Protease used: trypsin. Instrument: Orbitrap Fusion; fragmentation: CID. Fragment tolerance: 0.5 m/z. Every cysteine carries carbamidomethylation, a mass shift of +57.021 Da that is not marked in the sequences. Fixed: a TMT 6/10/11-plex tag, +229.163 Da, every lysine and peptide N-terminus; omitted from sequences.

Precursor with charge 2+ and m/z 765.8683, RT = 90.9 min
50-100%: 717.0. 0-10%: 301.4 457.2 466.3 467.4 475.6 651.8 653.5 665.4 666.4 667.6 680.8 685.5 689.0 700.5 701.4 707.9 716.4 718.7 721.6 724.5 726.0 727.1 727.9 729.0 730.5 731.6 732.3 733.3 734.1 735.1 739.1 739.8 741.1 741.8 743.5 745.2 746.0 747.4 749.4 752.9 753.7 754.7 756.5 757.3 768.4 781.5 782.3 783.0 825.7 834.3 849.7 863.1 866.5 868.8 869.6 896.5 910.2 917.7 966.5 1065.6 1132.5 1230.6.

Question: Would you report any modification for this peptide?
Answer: Yes, as follows: phosphorylation on S3.

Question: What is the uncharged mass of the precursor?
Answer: 1529.722 Da, i.e. (m/z − 1.00728) × 2.

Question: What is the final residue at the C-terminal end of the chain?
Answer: Arginine [R].

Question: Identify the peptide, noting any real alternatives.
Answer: APS[Phospho]WDAGAPPPR
Probability: 99%

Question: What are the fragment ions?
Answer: 466.3 [y4], 665.4 [y7], 301.4 [b1], 866.5 [b5], 1065.6 [b8], 1132.5 [y11-H3PO4], 467.4 [b3-H3PO4], 653.5 [b4-H3PO4], 733.3 [b4-H2O], 768.4 [b5-H3PO4], 896.5 [b7-H3PO4], 717.0 [prec-H3PO4++], 666.4 [y7 isotope], 734.1 [b4-H2O isotope]

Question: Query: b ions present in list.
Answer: b1, b5 and b8.

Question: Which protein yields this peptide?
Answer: G protein-regulated inducer of neurite outgrowth 1 (Gprin1, Q3UNH4), residues 712 to 723.